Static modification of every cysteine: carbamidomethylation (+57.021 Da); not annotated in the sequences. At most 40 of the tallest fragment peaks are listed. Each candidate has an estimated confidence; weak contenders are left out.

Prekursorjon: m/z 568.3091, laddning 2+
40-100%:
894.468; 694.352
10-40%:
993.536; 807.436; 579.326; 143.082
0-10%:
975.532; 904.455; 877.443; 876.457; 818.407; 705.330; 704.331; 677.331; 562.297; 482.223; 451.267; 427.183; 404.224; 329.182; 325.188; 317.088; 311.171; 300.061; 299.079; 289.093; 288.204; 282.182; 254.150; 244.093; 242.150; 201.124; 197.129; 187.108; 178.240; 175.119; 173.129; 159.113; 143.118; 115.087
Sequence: AAVSIDQYLR - high, 99%
Modified residues: none | Calculated monoisotopic mass: 1134.6033 Da | Precursor mass error: +0.3 ppm | Intensity explained: 84% | Backbone bonds with an ion: 8 of 9
Peak assignments: y_1+ +R (175.119), y_2+ +L (288.204), y_3+ +Y (451.267), y_4+ +Q (579.326), y_5+ +D (694.352), y_6+ +I (807.436), y_6++ (404.224), y_7+ +S (894.468), y_8+ +V (993.536), b_2+ +AA (143.082), b_3+ +V (242.150), b_4+ +S (329.182), y_4-NH3+ (562.297), y_5-NH3+ (677.331), y_7-H2O+ (876.457), y_7-NH3+ (877.443), y_8-H2O+ (975.532), b_4-H2O+ (311.171), a_2+ (115.087), internal VS-CO (159.113), internal SI-CO (173.129), internal VS (187.108), internal SI (201.124), internal DQ (244.093)

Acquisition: The biological material was derived from Moorella thermoacetica ATCC 39073. Experimental condition: strain: ATCC 39073. Digestion was done with trypsin. Note that the data were acquired on Orbitrap Fusion Lumos with HCD fragmentation.